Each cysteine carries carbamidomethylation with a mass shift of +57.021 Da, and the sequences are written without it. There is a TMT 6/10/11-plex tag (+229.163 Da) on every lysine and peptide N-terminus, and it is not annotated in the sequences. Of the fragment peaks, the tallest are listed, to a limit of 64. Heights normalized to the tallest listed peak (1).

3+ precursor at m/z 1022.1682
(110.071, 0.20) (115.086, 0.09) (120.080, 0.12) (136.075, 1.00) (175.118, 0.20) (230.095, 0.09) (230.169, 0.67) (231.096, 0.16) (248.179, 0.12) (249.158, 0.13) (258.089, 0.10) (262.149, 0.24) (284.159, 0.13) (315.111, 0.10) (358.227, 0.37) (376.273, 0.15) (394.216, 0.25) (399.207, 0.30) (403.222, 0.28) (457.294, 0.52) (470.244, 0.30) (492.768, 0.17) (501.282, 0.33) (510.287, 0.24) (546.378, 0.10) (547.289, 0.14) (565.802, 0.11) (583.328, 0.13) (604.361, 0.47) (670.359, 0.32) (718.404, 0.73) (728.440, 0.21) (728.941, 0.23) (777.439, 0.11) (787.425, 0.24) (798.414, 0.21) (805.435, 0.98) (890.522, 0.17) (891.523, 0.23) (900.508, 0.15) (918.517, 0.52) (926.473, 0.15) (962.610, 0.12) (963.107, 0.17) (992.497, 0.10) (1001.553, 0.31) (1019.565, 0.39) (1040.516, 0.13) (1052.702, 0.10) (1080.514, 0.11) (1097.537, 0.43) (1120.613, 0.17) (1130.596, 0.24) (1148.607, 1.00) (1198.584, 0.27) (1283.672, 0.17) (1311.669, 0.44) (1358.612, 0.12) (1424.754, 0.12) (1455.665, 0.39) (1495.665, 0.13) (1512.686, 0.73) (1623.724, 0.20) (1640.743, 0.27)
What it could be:
1. QVFNSLTEYIQGPCTGNQQSLAHSR - 99%
Monoisotopic mass: 3063.5035 Da
Mass error: -6.8 ppm
Bonds covered: 24 of 24
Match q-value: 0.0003
Neutral mass: 3063.483 Da
Order taken from the database: none
Fragment annotation: 136.075 imm. Y; 1148.607 b8; 805.435 b5; 718.404 b4; 1512.686 y14; 230.169 whole tag; 918.517 b6; 457.294 b2; 604.361 b3; 1311.669 b9; 1097.537 y10; 1455.665 y13; 1019.565 b7; 358.227 b1; 670.359 y6; 1001.553 b7-H2O; 470.244 y4; 399.207 y3; 1198.584 y11; 1640.743 y15; 1130.596 b8-H2O; 787.425 b5-H2O; 262.149 y2; 798.414 y7; 1623.724 y15-NH3; 175.118 y1; 110.071 imm. H; 890.522 a6; 1120.613 a8; 1283.672 a9; 231.096 internal TE; 900.508 b6-H2O; 926.473 y8; 1495.665 y14-NH3; 1040.516 y9; 583.328 y5; 1358.612 y12; 1424.754 b10; 120.080 imm. F; 777.439 a5; 1080.514 y10-NH3; 258.089 internal PC; 315.111 internal GPC; 230.095 internal PC-CO

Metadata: They suggest casein labelled with tandem mass tags (TMT) and measured in four runs, possibly as a method or standard test. Proteolysis: trypsin. The fragmentation method was HCD.